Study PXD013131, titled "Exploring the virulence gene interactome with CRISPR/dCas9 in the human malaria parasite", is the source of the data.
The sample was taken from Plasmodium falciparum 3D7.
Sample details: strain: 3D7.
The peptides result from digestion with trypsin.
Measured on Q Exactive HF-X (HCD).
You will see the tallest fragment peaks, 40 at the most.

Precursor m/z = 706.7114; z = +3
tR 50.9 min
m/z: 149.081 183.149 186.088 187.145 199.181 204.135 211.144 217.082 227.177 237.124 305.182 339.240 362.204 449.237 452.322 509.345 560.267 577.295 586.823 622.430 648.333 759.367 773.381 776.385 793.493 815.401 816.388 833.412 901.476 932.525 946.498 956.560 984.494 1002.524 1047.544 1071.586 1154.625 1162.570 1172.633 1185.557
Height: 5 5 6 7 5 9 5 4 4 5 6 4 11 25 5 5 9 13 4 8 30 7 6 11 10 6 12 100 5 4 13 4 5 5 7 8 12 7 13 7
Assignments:
y2	204.135
y3	305.182
y4	362.204
y5	449.237
y6	577.295
y7	648.333
y8	776.385
y9	833.412
y10	946.498
y11	1047.544
y12	1162.570
b5	509.345
b6	622.430
b8	793.493
b9	956.560
b10	1071.586
b11	1172.633
b11^2	586.823
y6-NH3	560.267
y8-NH3	759.367
y9-H2O	815.401
y9-NH3	816.388
b11-H2O	1154.625
internal PI-CO	183.149
internal GQ	186.088
internal IL-CO	199.181
internal PI	211.144
internal DT	217.082
internal IL	227.177
internal IKP	339.240
internal IKPI	452.322
Best match: GIKPILNGYDTIGQAQSGTGK
Confidence: 99%
Molecular formula: C92H152N26O31
Calculated monoisotopic mass: 2117.1117 Da
Share of listed intensity explained: 89%
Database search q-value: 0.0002
Species: Plasmodium falciparum
Order not fixed by the main ion series: G1-I5, N7-G8, G20-K21